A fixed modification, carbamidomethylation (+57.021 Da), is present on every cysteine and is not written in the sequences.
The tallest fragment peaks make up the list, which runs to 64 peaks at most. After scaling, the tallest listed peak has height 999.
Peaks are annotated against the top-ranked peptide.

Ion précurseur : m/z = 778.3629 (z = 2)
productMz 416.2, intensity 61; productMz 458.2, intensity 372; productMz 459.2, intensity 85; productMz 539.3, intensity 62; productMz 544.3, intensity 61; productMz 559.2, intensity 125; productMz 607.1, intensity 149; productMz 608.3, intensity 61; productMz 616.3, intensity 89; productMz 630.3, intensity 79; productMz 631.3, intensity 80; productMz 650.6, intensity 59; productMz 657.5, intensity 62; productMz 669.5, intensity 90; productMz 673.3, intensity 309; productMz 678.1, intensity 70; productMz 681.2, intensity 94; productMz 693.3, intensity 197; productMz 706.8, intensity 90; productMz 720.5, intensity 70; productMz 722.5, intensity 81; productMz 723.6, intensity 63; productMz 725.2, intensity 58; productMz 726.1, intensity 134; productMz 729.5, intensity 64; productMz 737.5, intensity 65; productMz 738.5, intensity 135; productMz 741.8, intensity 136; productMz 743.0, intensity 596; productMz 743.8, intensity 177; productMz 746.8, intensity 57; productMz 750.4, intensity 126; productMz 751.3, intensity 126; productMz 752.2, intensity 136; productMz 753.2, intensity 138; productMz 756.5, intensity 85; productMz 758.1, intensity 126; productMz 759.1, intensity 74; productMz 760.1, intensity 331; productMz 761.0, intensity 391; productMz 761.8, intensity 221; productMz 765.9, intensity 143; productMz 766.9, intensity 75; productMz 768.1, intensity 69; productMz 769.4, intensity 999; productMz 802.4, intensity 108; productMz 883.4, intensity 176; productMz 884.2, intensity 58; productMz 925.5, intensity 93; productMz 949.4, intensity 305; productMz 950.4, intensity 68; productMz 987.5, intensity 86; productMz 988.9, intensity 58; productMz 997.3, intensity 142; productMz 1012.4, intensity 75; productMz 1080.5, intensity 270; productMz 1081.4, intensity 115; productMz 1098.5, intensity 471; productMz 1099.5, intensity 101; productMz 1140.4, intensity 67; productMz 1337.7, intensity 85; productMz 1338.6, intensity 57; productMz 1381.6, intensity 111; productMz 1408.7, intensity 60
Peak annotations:
- 458.2: y4
- 559.2: y5 +T
- 616.3: y6 +G
- 673.3: y7 +G
- 802.4: y8 +E
- 949.4: y9 +F
- 693.3: y12^2+ +YCI
- 607.1: b5
- 883.4: b7 +FE
- 997.3: b9 +GG
- 1098.5: b10 +T
- 1381.6: b13 +PDA
- 1080.5: b10-H2O
- 769.4: precursor-H2O^2+
- 459.2: y4 13C
- 608.3: b5 13C
- 884.2: b7 13C
- 950.4: y9 13C
- 1081.4: b10-H2O 13C
- 1099.5: b10 13C
Peptide call: GIYCIFEGGTPDAR
P(correct): 0.99
Next best: n/a
Molecular formula: C68H102N18O22S
Calculated monoisotopic mass: 1554.7137 Da
Precursor error: -1.6 ppm
Share of listed intensity explained: 46%
Observed mass: 1554.711 Da

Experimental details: Protein digestion was performed with trypsin. Fragmentation technique: CID. Fragment m/z values are accurate only to about 0.5.